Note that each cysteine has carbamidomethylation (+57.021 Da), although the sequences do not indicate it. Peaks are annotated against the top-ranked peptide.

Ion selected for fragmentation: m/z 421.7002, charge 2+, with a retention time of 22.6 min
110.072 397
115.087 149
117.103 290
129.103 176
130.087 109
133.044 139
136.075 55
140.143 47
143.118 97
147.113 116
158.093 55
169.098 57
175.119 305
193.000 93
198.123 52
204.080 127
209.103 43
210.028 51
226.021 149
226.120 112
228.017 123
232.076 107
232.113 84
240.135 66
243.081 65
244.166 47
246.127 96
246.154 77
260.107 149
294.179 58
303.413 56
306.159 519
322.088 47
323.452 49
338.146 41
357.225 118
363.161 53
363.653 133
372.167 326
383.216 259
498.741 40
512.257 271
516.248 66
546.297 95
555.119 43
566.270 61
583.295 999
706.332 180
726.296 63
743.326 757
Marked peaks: y5 = 583.30, y6 = 743.33, immonium H = 110.07, y6^2+ = 372.17, y1 = 175.12, y4 = 512.26, y3 = 383.22, b2 = 260.11, immonium C(cam) = 133.04, y6-NH3^2+ = 363.65, int CA-CO = 204.08, int CA = 232.08, a2 = 232.11, y2 = 246.15, y6-NH3 = 726.30, y5-NH3 = 566.27, y1-NH3 = 158.09, y6-H2O^2+ = 363.16, int HA = 209.10, int AEH = 338.15
Best hit: VCAEHAR
Confidence in the match: confident, 99%
Modifications: only the fixed ones
Theoretical neutral mass: 841.3865 Da
Error: -0.7 ppm
Precursor neutral mass: 841.386 Da

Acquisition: The protease here was trypsin. These are HCD spectra acquired on Q Exactive.